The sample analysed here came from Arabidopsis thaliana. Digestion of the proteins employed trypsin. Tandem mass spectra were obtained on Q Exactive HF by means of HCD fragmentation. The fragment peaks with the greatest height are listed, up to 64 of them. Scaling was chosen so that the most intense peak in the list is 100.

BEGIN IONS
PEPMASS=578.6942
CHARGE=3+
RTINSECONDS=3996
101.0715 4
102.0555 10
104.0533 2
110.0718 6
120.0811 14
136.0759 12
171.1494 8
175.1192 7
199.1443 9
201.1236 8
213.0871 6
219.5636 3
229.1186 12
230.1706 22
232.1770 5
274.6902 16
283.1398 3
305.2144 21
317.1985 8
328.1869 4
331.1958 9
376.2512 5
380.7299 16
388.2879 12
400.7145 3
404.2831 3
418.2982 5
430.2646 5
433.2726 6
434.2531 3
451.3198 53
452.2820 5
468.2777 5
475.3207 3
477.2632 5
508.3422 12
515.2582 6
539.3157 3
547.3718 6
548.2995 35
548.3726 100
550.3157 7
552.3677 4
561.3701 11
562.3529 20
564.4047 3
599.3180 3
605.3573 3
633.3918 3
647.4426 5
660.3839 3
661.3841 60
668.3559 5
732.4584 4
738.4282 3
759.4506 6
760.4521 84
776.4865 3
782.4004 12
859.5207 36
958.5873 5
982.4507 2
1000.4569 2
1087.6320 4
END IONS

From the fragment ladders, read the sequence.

Neutral mass 1733.061 Da (precursor m/z 578.6942, 3+).

We read the y series from the C-terminus, starting from water plus a proton (19.018):
y1 451.3198: +432.3020 = K(+304.21)
y2 548.3726: +97.0528 = P
y3 647.4426: +99.0700 = V
y4 776.4865: +129.0439 = E
End of the y ladder to MH+: 957.58 = a stretch that the mass alone does not identify

Start at 1.007 (a proton) and follow the b series from the N-terminus:
b1 433.2726: +432.2653 = Q with the terminal +304.21
b2 548.2995: +115.0269 = D
b3 661.3841: +113.0846 = L/I
b4 760.4521: +99.0680 = V
b5 859.5207: +99.0686 = V
b6 958.5873: +99.0666 = V
b7 1087.6320: +129.0447 = E
Between the last b ion and the whole peptide (MH+ - H2O): 628.43 = a stretch that the mass alone does not identify

The peptide matched here is [+304.2071]-QDIVVVEVPK[+304.2071]; its mass is calculated as 1733.058 Da. The mass differences alone cannot distinguish L from I.

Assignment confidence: very high
Peak identities: 101.0715 [imm Q], 102.0555 [imm E], 171.1494 [int(VV-CO)], 199.1443 [int(VV)], 201.1236 [int(DI-CO)], 229.1186 [int(DI)], 274.6902 [y2++], 305.2144 [intact tag], 328.1869 [int(DIV)], 433.2726 [b1], 451.3198 [y1], 548.2995 [b2], 548.3726 [y2], 633.3918 [a3], 647.4426 [y3], 661.3841 [b3], 732.4584 [a4], 759.4506 [y4-NH3], 760.4521 [b4], 776.4865 [y4], 859.5207 [b5], 958.5873 [b6], 1087.6320 [b7]